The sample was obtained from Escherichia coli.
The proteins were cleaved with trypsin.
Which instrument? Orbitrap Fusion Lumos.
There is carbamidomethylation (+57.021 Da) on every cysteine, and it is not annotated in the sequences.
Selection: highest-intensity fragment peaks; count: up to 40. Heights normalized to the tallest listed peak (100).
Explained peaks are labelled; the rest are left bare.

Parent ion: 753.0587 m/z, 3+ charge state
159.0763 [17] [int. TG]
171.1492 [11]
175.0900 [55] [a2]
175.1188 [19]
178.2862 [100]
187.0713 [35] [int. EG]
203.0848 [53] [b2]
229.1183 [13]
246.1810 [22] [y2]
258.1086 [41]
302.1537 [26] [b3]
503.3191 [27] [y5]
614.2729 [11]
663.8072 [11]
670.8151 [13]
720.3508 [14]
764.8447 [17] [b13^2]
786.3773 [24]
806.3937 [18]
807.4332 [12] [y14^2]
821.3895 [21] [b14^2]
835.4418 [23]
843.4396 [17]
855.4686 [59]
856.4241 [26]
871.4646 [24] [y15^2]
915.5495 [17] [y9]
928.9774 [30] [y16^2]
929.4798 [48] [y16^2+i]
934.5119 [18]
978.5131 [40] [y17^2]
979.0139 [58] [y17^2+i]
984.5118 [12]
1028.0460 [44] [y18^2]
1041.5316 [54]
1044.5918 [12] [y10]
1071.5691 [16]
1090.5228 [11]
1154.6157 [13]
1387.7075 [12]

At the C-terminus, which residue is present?
The residue is lysine (K).

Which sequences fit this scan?
1. AMVVDQFREHEGEIITGVVK (99%)

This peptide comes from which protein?
Transcription termination/antitermination protein NusA (nusA, P0AFF8), residues 124 to 143.

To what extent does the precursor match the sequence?
-1.3 ppm, based on a calculated m/z of 753.0597.

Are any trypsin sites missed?
The enzyme failed to cut after R8, giving a count of 1.